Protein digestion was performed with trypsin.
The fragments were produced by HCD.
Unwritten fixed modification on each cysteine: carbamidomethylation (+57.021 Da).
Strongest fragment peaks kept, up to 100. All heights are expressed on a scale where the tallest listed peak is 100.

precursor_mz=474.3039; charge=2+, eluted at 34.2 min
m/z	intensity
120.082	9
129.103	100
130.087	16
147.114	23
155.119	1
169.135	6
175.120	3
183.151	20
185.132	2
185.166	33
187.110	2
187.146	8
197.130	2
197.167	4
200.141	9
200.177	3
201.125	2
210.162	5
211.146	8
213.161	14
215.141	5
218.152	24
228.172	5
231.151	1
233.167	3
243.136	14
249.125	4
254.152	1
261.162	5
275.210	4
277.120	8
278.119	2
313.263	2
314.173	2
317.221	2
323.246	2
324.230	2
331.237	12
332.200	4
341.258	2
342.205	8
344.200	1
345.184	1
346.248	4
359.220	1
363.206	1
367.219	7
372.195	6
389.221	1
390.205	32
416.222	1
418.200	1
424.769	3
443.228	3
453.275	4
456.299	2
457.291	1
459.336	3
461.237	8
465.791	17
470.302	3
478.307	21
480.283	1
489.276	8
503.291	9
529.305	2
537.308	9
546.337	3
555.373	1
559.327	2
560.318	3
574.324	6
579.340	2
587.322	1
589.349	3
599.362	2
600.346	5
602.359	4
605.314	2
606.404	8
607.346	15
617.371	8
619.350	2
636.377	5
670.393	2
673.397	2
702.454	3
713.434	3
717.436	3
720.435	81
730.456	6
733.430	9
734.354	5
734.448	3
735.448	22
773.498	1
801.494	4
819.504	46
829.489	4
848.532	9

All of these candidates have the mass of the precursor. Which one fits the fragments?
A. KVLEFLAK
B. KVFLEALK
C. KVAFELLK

(A)
Counting the matched b and y ions gives 13 for A, 7 for B and 5 for C.

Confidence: confident, 99%
Peak identities:
120.082	immonium F
129.103	y1-H2O
130.087	y1-NH3
147.114	y1
185.132	int LA
185.166	int VL-CO
200.141	y2-H2O
200.177	a2
201.125	y2-NH3
210.162	b2-H2O
211.146	b2-NH3
213.161	int VL
215.141	int LE-CO
218.152	y2
228.172	b2
233.167	int FL-CO
243.136	int LE
249.125	int EF-CO
261.162	int FL
277.120	int EF
313.263	a3
323.246	b3-H2O
324.230	b3-NH3
331.237	y3
332.200	int FLA
341.258	b3
342.205	int VLE
372.195	int LEF-H2O
390.205	int LEF
453.275	b4-NH3
465.791	parent-NH3++
470.302	b4
478.307	y4
489.276	int VLEF
503.291	int LEFL
599.362	b5-H2O
600.346	b5-NH3
607.346	y5
617.371	b5
713.434	b6-NH3
720.435	y6
730.456	b6
773.498	a7
801.494	b7
819.504	y7